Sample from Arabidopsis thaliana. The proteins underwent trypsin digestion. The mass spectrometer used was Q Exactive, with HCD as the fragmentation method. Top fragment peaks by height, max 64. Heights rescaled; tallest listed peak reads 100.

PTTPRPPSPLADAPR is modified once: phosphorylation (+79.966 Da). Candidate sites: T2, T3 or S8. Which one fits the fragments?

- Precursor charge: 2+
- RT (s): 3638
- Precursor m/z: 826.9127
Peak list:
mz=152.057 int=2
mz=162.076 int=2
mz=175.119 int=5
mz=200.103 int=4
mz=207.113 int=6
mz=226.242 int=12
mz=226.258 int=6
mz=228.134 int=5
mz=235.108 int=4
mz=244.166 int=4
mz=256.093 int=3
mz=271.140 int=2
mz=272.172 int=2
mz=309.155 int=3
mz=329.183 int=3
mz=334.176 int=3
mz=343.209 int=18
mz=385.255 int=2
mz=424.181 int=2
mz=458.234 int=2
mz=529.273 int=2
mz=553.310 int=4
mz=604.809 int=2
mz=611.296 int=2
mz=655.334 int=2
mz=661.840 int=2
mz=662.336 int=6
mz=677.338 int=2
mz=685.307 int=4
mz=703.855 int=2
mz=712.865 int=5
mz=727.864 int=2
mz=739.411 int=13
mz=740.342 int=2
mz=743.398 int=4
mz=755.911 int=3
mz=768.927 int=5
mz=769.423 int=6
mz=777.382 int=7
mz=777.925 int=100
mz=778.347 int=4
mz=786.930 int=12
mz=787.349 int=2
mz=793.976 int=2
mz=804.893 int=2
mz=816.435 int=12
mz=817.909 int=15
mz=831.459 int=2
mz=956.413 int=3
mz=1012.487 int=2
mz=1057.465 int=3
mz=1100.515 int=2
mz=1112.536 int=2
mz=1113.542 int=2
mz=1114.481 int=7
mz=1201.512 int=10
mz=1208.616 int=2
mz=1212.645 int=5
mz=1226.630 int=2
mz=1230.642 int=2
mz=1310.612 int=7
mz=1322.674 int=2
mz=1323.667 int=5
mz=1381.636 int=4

Agreement with b5 at 553.310, y12++ at 677.338 and y10 at 1100.515 is found for S8 but not for T3. b5 at 553.310, y12++ at 677.338 and y10 at 1100.515 will fit S8 but will not fit T2. Modified at S8: PTTPRPPS(ph)PLADAPR.

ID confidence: 99%
Annotation: 175.119 y1, 272.172 y2, 343.209 y3, 458.234 y4, 529.273 y5, 553.310 b5, 677.338 y12++, 727.864 y13++, 739.411 y7, 777.925 precursor-H3PO4++, 816.435 b8-H3PO4, 817.909 precursor-H2O++, 1100.515 y10, 1212.645 b12-H3PO4, 1310.612 b12